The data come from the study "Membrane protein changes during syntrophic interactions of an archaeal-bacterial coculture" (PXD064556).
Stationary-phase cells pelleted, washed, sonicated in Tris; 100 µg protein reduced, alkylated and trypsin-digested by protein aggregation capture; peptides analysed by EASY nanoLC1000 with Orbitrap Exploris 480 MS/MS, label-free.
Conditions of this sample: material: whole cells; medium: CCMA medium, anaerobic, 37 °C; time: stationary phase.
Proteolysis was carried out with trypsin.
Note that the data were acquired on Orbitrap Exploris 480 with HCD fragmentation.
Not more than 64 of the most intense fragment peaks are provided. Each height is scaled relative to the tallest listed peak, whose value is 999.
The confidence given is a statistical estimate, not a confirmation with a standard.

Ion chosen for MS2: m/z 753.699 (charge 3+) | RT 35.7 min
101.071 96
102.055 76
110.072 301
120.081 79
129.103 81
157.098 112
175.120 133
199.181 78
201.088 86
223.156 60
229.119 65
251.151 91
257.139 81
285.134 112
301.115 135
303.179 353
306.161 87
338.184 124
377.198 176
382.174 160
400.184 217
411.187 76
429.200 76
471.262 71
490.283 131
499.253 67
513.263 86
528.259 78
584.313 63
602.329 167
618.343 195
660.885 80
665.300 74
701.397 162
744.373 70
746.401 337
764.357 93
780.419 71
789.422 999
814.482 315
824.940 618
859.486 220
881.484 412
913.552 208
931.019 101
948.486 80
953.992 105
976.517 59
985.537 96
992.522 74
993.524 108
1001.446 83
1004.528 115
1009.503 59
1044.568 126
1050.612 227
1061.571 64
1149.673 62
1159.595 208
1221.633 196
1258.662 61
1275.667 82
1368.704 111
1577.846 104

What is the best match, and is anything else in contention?
EAVEVSEQEVDGQLQQLAMR [0.90]

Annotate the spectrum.
y6 746.401, y7 859.486, internal VDGQ 400.184, y10 1159.595, y5 618.343, y3 377.198, internal DGQ 301.115, y1 175.120, y4 490.283, y9 1044.568, imm Q 101.071, y2 306.161, b2 201.088, b9 1001.446, b4 429.200, a1 102.055, b4-H2O 411.187, y11 1258.662